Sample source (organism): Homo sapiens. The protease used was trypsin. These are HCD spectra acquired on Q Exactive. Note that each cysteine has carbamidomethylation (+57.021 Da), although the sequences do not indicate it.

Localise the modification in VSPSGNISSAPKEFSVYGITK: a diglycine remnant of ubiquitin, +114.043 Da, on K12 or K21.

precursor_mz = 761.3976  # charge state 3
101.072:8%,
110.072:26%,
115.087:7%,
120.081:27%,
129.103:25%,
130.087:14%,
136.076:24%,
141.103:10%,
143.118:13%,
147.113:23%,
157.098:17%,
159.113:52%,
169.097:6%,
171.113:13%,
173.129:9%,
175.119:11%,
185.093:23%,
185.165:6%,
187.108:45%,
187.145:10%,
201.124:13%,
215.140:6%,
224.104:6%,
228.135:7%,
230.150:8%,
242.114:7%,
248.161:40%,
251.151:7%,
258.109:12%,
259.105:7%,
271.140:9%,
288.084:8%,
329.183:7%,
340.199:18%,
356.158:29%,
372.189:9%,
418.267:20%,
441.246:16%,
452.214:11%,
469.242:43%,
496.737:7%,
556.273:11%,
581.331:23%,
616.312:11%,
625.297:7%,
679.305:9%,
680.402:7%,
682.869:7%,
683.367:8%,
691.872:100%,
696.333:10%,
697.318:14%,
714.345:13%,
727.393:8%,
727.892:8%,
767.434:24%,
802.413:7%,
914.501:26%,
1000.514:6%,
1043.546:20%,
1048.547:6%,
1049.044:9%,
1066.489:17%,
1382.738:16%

Judged by y2 at 248.161, y7 at 767.434 and y8 at 914.501, the fit is to K12 and not to K21. Result: site K12, VSPSGNISSAPK[GG]EFSVYGITK.

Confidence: 0.99
Annotated peaks: 147.113 y1 +K; 248.161 y2 +T; 418.267 y4 +GI; 581.331 y5 +Y; 680.402 y6 +V; 767.434 y7 +S; 914.501 y8 +F; 1043.546 y9 +E; 1382.738 y11 +PK[GG]; 691.872 y11 2+; 727.393 y12 2+ +A; 1048.547 y19 2+; 187.108 b2 +VS; 129.103 y1-H2O; 130.087 y1-NH3; 230.150 y2-H2O; 201.124 y4-NH3 2+; 682.869 y11-H2O 2+; 169.097 b2-H2O; 159.113 a2; 143.118 int(GI-CO); 157.098 int(SP-CO); 171.113 int(GI); 185.093 int(SP); 187.145 int(IT-CO); 215.140 int(IT); 224.104 int(PSG-H2O); 228.135 int(NI); 242.114 int(PSG); 259.105 int(SGN); 340.199 int(PK[GG]); 356.158 int(PSGN); 372.189 int(K[GG]E); 469.242 int(PK[GG]E); 556.273 int(PSGNIS); 616.312 int(PK[GG]EF); 802.413 int(PK[GG]EFSV); 120.081 imm F; 136.076 imm Y; 683.367 y11-H2O 2+ M+1; 727.892 y12 2+ M+1; 1049.044 y19 2+ M+1